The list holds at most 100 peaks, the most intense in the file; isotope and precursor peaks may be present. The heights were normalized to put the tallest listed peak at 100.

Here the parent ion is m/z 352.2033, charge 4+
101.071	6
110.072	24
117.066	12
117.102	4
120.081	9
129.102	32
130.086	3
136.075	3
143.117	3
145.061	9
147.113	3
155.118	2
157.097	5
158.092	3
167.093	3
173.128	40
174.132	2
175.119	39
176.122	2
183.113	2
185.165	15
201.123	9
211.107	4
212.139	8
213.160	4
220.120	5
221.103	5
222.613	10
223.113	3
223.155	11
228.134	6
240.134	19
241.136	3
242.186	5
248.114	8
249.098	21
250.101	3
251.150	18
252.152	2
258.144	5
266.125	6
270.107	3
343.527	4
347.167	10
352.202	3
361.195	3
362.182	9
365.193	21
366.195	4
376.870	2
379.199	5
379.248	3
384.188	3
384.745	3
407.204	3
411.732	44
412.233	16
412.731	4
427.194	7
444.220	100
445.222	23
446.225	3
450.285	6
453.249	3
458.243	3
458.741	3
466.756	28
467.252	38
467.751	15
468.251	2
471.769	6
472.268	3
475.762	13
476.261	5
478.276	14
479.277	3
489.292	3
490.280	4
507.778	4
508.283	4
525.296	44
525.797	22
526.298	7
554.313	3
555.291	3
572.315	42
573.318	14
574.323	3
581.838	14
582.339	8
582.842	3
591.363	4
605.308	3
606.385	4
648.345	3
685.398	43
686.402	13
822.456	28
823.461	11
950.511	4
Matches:
#1 VGSLVQHLKPGDR [very strong]
Molecular formula: C61H104N20O18 | Theoretical neutral mass: 1404.7837 Da | Matched intensity: 84% | Bond coverage: 10 of 12 | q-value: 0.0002 | From protein: Sorbitol dehydrogenase (SORD, A0A9L0SY64) | Residues: 156-168 | Protein's organism: Equus caballus | Precursor neutral mass: 1404.784 Da | Residues the ladder does not order: V1-G2, G11-D12
Marked peaks:
101.071 Imm-Q
110.072 Imm-H
117.066 internal GS-28
129.102 a2
145.061 internal GS
157.097 b2
158.092 y1-17
173.128 internal SL-28
174.132 internal SL-28+i
175.119 y1
176.122 y1+i
183.113 internal SL-18
185.165 internal LV-28
201.123 internal SL
213.160 internal LV
222.613 y4^2
223.113 y4^2+i
223.155 internal HL-28
228.134 internal VQ
240.134 internal GSL-18
241.136 internal GSL-18+i
242.186 internal LK
251.150 internal HL
252.152 internal HL+i
258.144 internal GSL
266.125 internal QH
270.107 internal PGD
347.167 y3
352.202 p^4
365.193 internal VQH
366.195 internal VQH+i
379.248 internal HLK
411.732 y7^2
412.233 y7^2+i
412.731 y7^2+2i
427.194 y4-17
444.220 y4
445.222 y4+i
446.225 y4+2i
466.756 y8-18^2
467.252 y8-17^2
467.751 y8-17^2+i
468.251 y8-17^2+2i
475.762 y8^2
476.261 y8^2+i
478.276 internal LVQH
479.277 internal LVQH+i
525.296 y9^2
525.797 y9^2+i
526.298 y9^2+2i
555.291 y5-17
572.315 y5
573.318 y5+i
574.323 y5+2i
581.838 y10^2
582.339 y10^2+i
582.842 y10^2+2i
685.398 y6
686.402 y6+i
822.456 y7
823.461 y7+i
950.511 y8

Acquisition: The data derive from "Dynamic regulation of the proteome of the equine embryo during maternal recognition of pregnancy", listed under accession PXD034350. Sample: Equus caballus. Sample details: material: embryo (conceptus). Cleaved with trypsin. Spectra from Q Exactive HF, fragmentation method HCD.